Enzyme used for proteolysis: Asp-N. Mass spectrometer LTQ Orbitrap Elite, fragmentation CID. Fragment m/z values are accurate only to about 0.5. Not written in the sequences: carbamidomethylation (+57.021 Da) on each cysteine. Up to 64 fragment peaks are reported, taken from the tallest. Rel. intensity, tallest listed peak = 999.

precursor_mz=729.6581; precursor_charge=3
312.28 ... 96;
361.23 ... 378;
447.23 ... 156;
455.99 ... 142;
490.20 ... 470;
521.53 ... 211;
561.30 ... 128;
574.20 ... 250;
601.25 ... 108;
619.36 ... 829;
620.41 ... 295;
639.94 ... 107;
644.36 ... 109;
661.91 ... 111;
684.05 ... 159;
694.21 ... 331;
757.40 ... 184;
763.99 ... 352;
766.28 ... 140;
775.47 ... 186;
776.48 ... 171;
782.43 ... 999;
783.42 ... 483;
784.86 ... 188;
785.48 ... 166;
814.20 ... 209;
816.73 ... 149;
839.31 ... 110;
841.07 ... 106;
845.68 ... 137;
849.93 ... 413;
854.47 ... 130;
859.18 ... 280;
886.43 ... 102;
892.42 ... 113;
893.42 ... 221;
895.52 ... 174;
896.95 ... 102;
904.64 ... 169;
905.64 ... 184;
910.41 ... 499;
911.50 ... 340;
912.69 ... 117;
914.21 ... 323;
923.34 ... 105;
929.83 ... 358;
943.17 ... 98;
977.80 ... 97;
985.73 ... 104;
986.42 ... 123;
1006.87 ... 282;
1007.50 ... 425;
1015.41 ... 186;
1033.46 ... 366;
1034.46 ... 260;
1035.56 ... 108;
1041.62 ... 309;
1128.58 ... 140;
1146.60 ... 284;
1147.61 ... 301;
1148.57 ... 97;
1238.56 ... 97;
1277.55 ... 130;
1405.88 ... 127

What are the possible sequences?
DTLCATLEELMQYEEGER (confident, 99%)

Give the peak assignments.
312.28 is b3-H2O; 361.23 is y3; 490.20 is b4 or y4; 561.30 is b5; 619.36 is y5; 620.41 is y5 isotope; 644.36 is b6-H2O; 757.40 is b7-H2O; 775.47 is b7; 782.43 is y6; 783.42 is y6 isotope; 784.86 is b13++; 814.20 is y13++; 886.43 is b8-H2O; 892.42 is y7-H2O; 893.42 is y7-NH3; 910.41 is y7; 911.50 is y7 isotope; 914.21 is b15++; 929.83 is y15++; 986.42 is y16++; 1006.87 is b17++; 1033.46 is b9; 1034.46 is b9 isotope; 1041.62 is y8; 1128.58 is b10-H2O; 1146.60 is b10; 1277.55 is b11